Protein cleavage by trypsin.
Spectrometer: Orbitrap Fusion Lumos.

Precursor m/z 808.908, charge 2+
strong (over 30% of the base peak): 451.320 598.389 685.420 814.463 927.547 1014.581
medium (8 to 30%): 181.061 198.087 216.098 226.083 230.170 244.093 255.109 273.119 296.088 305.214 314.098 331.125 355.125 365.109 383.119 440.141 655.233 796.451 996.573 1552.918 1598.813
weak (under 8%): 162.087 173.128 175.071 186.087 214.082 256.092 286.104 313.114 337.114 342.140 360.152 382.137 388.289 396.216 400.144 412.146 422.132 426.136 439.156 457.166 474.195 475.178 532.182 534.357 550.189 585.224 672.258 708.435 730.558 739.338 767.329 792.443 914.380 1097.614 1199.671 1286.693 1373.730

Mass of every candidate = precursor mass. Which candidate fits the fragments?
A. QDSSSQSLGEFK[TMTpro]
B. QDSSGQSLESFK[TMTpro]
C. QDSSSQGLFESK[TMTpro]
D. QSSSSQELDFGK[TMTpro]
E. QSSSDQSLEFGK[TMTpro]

Which one? B, QDSSGQSLESFK[TMTpro]. Match counts for b and y ions: 7 for A, 12 for B, 8 for C, 2 for D and 2 for E.

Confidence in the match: almost certain
Identified fragments:
* 451.320 = y(1)
* 598.389 = y(2)
* 685.420 = y(3)
* 814.463 = y(4)
* 927.547 = y(5)
* 1014.581 = y(6)
* 1199.671 = y(8)
* 1286.693 = y(9)
* 1373.730 = y(10)
* 244.093 = b(2)
* 331.125 = b(3)
* 475.178 = b(5)
* 796.451 = y(4)-H2O
* 996.573 = y(6)-H2O
* 226.083 = b(2)-H2O
* 313.114 = b(3)-H2O
* 314.098 = b(3)-NH3
* 400.144 = b(4)-H2O
* 457.166 = b(5)-H2O
* 585.224 = b(6)-H2O
* 672.258 = b(7)-H2O
* 914.380 = b(9)-H2O
* 216.098 = a(2)
* 175.071 = internal SS
* 186.087 = internal GQ
* 255.109 = internal SGQ-H2O
* 273.119 = internal SGQ
* 360.152 = internal SSGQ
* 305.214 = whole tag